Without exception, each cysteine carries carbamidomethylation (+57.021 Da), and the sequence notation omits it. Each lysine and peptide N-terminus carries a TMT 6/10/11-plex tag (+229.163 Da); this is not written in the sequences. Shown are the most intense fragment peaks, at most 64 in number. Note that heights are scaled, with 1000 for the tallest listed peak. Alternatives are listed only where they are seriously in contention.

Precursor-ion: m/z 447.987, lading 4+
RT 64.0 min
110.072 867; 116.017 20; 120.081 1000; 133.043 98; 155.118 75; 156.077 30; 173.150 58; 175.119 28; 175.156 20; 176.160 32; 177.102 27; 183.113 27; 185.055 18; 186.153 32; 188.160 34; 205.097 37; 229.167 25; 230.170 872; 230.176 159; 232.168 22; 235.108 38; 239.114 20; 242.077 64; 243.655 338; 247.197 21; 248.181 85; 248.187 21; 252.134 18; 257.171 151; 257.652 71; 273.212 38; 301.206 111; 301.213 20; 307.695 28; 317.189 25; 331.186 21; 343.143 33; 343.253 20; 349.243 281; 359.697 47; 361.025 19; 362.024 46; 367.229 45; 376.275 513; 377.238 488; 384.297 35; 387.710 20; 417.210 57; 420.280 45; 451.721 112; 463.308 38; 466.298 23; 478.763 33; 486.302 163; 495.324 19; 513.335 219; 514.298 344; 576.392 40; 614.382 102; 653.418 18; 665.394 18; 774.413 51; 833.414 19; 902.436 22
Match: FHFGDS[Dehydrated]LCTHK, probability 0.90
Modified residues: dehydration on S6
Molecular formula: C76[13C]8H123N19[15N]2O20S
Theoretical neutral mass: 1787.9183 Da
Bonds covered: 10 of 10
From protein: Mitochondrial-processing peptidase subunit beta (PMPCB, O75439)
Peak labels:
- Imm-F, 120.081
- intact tag, 230.170
- Imm-H, 110.072
- y1, 376.275
- b1, 377.238
- b2, 514.298
- a1, 349.243
- y2, 513.335
- a2, 486.302
- y2^2, 257.171
- b6^2, 451.721
- y3, 614.382
- Imm-C(cam), 133.043
- internal S[Dehydrated]L-CO, 155.118
- b2^2, 257.652
- internal GDS[Dehydrated], 242.077
- b5^2, 417.210
- y4, 774.413
- b4^2, 359.697
- internal FG, 205.097
- internal S[Dehydrated]LC, 343.143
- y6^2, 478.763
- y3^2, 307.695
- internal S[Dehydrated]L, 183.113
- internal FG-CO, 177.102
- b6, 902.436
- b3^2, 331.186
- y4^2, 387.710
- internal TH, 239.114
- b5, 833.414
- y2-H2O, 495.324
- internal DS[Dehydrated], 185.055

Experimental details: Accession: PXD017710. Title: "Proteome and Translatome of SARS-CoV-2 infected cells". The sample comes from Homo sapiens. Conditions of this sample: run type: fraction series; material: cells; fraction: 8. The enzyme used for digestion was trypsin. Which instrument and fragmentation? Q Exactive HF and HCD.